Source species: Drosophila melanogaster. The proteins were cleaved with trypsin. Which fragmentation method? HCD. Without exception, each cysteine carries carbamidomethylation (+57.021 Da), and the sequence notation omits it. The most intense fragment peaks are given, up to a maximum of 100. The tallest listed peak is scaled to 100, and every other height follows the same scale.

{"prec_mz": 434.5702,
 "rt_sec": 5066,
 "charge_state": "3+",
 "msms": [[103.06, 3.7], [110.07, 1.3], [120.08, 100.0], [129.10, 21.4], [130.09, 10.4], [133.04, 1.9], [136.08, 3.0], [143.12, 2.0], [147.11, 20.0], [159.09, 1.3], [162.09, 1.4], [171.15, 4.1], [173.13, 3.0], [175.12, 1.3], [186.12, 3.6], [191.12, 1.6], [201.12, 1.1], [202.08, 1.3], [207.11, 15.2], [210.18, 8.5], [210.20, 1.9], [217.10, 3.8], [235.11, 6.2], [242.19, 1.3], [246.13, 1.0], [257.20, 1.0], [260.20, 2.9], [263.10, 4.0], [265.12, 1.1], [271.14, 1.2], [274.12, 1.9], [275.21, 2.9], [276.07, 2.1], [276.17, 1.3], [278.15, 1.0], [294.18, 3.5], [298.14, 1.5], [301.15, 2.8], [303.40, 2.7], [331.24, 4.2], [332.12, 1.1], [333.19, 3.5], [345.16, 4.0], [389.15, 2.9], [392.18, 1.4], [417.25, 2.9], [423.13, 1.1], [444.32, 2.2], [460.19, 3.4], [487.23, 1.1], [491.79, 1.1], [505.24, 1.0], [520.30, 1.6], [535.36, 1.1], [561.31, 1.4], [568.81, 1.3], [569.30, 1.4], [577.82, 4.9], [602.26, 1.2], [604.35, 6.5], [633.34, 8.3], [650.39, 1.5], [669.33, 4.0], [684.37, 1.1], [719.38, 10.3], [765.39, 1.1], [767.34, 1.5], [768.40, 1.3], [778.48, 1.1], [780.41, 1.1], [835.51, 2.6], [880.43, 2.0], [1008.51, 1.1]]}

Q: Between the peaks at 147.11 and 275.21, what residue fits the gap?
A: The interval measures 128.10 and matches lysine (K), residue mass 128.09.

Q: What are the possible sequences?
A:
1) FN[Deamidated]GFGKDFIKK [high, 99%]

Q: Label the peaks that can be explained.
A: imm. F = 120.08; y1-18 = 129.10; y1-17 = 130.09; y1 = 147.11; int. GK = 186.12; a2 = 235.11; int. IK = 242.19; y2-18 = 257.20; b2 = 263.10; y2 = 275.21; int. GKD = 301.15; int. FGK = 333.19; y8^2 = 491.79; b9-18^2 = 505.24; y9^2 = 520.30; y4 = 535.36; y10-18^2 = 568.81; y10-17^2 = 569.30; y10^2 = 577.82; y5 = 650.39; b7 = 767.34; y6 = 778.48; y7 = 835.51

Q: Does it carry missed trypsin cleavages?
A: 2 found, after K6 and K10.

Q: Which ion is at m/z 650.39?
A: m/z: 650.39 | Ion: y5 | Description: the last 5 residues (DFIKK), charge 1+

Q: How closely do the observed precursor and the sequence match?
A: The calculated m/z comes out at 434.5678, for an error of +5.5 ppm.